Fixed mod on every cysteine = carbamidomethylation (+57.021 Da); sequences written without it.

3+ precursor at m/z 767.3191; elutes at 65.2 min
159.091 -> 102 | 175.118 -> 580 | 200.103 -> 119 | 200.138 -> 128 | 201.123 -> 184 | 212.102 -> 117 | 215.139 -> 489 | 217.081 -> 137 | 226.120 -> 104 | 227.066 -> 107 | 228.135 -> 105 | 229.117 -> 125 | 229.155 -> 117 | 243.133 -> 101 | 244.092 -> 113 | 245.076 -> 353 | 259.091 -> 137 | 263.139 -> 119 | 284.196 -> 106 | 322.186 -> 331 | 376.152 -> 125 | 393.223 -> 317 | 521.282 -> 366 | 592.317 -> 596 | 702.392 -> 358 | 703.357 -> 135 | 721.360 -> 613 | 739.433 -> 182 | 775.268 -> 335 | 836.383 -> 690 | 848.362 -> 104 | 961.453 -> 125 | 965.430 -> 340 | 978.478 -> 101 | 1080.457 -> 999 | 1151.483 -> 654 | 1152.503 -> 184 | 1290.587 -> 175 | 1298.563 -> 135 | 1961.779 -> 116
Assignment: AGDDCQAGLNFADEDEAQAFR
How sure: near certain
Next best: none
Elemental formula: C94H138N28O38S; Calculated mass: 2298.9448 Da; Share of listed intensity explained: 69%; Backbone bonds with an ion: 13 of 20; Neutral mass: 2298.935 Da
Ions assigned: 175.118 y1; 200.103 QA internal; 200.138 LN-CO internal; 217.081 DE-CO internal; 227.066 DE-H2O internal; 228.135 LN internal; 244.092 b3; 245.076 DE internal; 322.186 y2; 393.223 y3; 521.282 y4; 592.317 y5; 703.357 y6-H2O; 721.360 y6; 775.268 b8; 836.383 y7; 965.430 y8; 1080.457 y9; 1151.483 y10; 1298.563 y11

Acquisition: The sample was taken from Homo sapiens. Conditions of this sample: clinical group: rheumatoid arthritis; material: CD14+ monocytes; treatment: tocilizumab; time: 4 months; method: LC-MS/MS Q Exactive. These are HCD spectra.